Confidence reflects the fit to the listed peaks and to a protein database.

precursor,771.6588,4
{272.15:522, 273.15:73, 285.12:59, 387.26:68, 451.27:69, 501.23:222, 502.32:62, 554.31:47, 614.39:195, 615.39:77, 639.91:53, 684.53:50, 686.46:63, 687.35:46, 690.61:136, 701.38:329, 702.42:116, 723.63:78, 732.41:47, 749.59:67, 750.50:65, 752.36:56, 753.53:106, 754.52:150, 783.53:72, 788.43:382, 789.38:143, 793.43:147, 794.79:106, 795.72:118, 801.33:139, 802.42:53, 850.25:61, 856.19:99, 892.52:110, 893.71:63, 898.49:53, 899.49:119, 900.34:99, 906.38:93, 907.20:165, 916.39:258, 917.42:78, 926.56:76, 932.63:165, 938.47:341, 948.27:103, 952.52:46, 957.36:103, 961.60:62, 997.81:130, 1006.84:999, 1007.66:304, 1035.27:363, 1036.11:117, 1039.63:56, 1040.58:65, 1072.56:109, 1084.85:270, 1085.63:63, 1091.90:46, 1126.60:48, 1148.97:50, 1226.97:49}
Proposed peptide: SHEILGISDPQTLAHVLTVGVQSSLNDPR (0.99)
Monoisotopic mass: 3082.6047 Da
Cleavages seen: 13 of 28
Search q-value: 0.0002
Observed mass: 3082.606 Da
Assigned peaks: 272.15 y2; 387.26 y3; 501.23 y4; 614.39 y5; 701.38 y6; 788.43 y7; 916.39 y8; 1072.56 y10; 952.52 b9; 639.91 b12²⁺; 906.38 b17²⁺; 957.36 b18²⁺; 1006.84 b19²⁺; 1035.27 b20²⁺; 690.61 b20³⁺; 1084.85 b21²⁺; 938.47 b27³⁺; 898.49 y8-H2O; 502.32 y4 M+1; 615.39 y5 M+1; 702.42 y6 M+1; 789.38 y7 M+1; 917.42 y8 M+1

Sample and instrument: The biological material was derived from Rattus norvegicus. Protein cleavage by trypsin. Acquisition instrument: LTQ Orbitrap Velos. Fragment masses are of low resolution, good to about 0.5 m/z.